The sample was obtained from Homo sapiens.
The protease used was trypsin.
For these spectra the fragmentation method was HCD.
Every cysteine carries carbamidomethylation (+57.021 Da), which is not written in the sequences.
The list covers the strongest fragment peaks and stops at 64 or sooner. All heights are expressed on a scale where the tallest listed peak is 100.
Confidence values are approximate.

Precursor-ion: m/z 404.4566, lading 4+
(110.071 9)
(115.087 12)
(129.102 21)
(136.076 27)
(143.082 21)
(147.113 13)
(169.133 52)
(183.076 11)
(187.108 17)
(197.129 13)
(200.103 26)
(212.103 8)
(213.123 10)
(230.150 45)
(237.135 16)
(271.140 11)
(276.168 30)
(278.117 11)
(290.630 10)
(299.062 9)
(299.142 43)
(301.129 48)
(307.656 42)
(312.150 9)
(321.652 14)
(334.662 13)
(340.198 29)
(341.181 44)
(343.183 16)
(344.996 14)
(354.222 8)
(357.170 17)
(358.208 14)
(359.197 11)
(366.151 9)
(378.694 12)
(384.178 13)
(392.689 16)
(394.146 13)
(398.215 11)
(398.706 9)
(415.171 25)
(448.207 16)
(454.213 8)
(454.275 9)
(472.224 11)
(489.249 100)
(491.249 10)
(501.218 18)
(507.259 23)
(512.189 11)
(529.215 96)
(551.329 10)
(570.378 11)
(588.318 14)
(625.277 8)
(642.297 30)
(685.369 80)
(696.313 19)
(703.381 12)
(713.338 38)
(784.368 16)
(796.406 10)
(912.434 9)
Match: YHNNLAAQPVMQTK
Probability: 0.99
Alternative assignments: none found
Modifications: none | Molecular formula: C70H111N21O21S | Mass error: -0.7 ppm | Intensity explained: 66% | Protein's organism: Homo sapiens | Precursor neutral mass: 1613.797 Da | Order not fixed by the main ion series: Y1-H2, P9-V10, M11-T13
Interpreted peaks:
489.25 y4-H2O
529.22 b4
685.37 y6-H2O
169.13 int(PV-CO)
301.13 b2
230.15 y2-H2O
713.34 b6
642.30 b5
136.08 immonium Y
200.10 int(AQ)
415.17 b3
507.26 y4
143.08 int(AA)
129.10 y1-H2O
696.31 b6-NH3
501.22 a4
357.17 b6++
392.69 b7++
448.21 b8-NH3++
784.37 b7
321.65 b5++
358.21 y3-H2O
588.32 y5-H2O
197.13 int(PV)
147.11 y1
384.18 b7-NH3++
703.38 y6
115.09 int(AA-CO)
512.19 b4-NH3
271.14 int(AAQ)
912.43 b8
110.07 immonium H
366.15 int(HNN)
625.28 b5-NH3